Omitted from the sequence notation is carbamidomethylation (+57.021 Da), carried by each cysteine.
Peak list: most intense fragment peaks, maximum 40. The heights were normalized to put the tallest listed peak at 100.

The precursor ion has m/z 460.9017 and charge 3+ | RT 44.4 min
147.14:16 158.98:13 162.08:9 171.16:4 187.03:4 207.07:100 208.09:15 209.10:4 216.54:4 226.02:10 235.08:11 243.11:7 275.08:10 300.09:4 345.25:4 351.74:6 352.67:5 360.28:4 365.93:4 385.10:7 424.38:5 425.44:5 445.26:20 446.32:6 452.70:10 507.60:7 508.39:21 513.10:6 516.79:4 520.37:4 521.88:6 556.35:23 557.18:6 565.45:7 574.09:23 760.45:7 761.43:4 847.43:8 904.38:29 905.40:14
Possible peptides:
- SFNQGSWEGLKK - 0.99
Modifications: none
Chemical formula: C62H93N17O19
Mass error: -0.1 ppm
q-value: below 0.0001
Taxon: Filifactor alocis
Assignments:
m/z 147.14: y1
m/z 158.98: W immonium
m/z 207.07: a2
m/z 235.08: b2
m/z 275.08: y2
m/z 424.38: y7^2
m/z 445.26: y4
m/z 446.32: y4 M+1
m/z 452.70: y8^2
m/z 516.79: y9^2
m/z 556.35: y5-H2O
m/z 557.18: y5-H2O M+1
m/z 574.09: y10^2 or y5
m/z 760.45: y6
m/z 761.43: y6 M+1
m/z 847.43: y7
m/z 904.38: y8
m/z 905.40: y8 M+1

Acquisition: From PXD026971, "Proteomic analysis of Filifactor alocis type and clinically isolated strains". In terms of species, the sample is from Filifactor alocis. Experimental condition: material: cells; medium: fastidious anaerobe agar; time: 3 days; extract: tryptic digest (PreOmics iST). The enzyme used for digestion was trypsin. Which instrument and fragmentation? Orbitrap Fusion and HCD. Fragment tolerance: 0.5 m/z.